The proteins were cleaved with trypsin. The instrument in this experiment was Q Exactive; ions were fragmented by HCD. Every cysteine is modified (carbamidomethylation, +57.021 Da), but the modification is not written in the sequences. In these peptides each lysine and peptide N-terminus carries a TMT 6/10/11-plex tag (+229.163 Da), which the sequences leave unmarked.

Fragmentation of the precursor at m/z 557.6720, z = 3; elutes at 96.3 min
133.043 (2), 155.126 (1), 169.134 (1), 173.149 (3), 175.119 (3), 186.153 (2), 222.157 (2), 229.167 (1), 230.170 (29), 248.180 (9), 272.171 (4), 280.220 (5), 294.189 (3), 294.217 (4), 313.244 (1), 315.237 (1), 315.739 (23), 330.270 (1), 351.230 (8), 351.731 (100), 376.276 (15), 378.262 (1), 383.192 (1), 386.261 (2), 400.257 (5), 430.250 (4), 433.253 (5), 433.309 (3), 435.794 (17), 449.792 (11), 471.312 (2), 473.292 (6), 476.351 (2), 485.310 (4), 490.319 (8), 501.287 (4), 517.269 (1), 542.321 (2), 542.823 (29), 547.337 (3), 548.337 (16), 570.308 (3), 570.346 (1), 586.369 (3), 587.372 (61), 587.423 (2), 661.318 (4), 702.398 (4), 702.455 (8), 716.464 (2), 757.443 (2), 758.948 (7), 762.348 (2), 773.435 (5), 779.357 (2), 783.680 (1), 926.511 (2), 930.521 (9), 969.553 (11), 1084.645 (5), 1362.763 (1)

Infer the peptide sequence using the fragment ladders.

A neutral mass of 1669.994 Da follows from the precursor at m/z 557.6720 with charge 3+.

The y-ion series, read from the C-terminus, with a start of 19.018 (water plus a proton):
y1 376.276: +357.258 = K(+229.16)
y2 490.319: +114.043 = N
y3 587.372: +97.053 = P
y4 702.398: +115.026 = D
y5 773.435: +71.037 = A
y7 969.553: +196.118 = a gap that fits P + V (order open)
Step from the last y ion to MH+: 701.45 = a gap that fits D + K(+229.16), after taking off the terminal +229.16 (order open)

b ions read from the N-terminal end; the starting point is a proton (1.007):
b1 587.423: +586.416 = K(+229.16) with the terminal +229.16
b2 702.455: +115.032 = D
b? 1084.645: +382.190 = an open gap
Going from the last b ion to the whole peptide (MH+ minus water): 568.35 = an open gap

The steps fix KD[196.118 Da]ADPNK, where a mass stands for residues that they leave open.

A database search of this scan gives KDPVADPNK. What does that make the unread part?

The gap of 196.118 is PV, calculated 196.121.
Total: 1669.997 Da calculated, 1669.994 Da from the precursor.

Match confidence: 99%
Fragment annotation:
- y1, 376.276
- y2, 490.319
- y3, 587.372
- y3 2+, 294.189
- y4, 702.398
- y5, 773.435
- y7, 969.553
- b1, 587.423
- b1 2+, 294.217
- b2, 702.455
- b2 2+, 351.731
- b3 2+, 400.257
- b4 2+, 449.792
- b5 2+, 485.310
- b6, 1084.645
- b6 2+, 542.823
- y2-NH3, 473.292
- y3-NH3, 570.346
- int. DPVA, 383.192
- cleaved tag, 230.170